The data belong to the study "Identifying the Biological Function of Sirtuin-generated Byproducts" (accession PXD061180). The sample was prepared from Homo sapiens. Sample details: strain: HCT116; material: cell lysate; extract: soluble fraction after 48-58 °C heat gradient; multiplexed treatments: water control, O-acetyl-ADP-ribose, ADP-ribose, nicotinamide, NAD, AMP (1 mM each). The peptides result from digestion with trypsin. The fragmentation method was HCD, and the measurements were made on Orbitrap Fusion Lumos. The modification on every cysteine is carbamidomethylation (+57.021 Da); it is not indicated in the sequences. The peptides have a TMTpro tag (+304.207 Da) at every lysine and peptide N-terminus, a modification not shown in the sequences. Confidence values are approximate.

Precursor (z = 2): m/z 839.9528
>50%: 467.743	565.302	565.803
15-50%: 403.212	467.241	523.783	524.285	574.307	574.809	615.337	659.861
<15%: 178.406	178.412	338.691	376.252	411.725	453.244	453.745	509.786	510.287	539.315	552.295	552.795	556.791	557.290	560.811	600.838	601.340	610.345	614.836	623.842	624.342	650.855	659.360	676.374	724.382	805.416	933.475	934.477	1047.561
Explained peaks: b1 +A (376.252), b2 +Y (539.315), b3 +H (676.374), b4 +E (805.416), b5 +Q (933.475), b6++ +L (523.783), b7++ +T (574.307), b8++ +V (623.842), b9++ +A (659.360), y6-H2O (615.337), b7-H2O++ (565.302), b8-H2O++ (614.836), b5 isotope (934.477)
Interpretation: AYHEQLTVAEIT
Certainty: 99%
Also possible: n/a
Modifications: only the fixed ones; Elemental formula: C69[13C]7H120N16[15N]2O24; Precursor mass error: +0.7 ppm; Matched intensity: 30%; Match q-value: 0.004; Taxon: Homo sapiens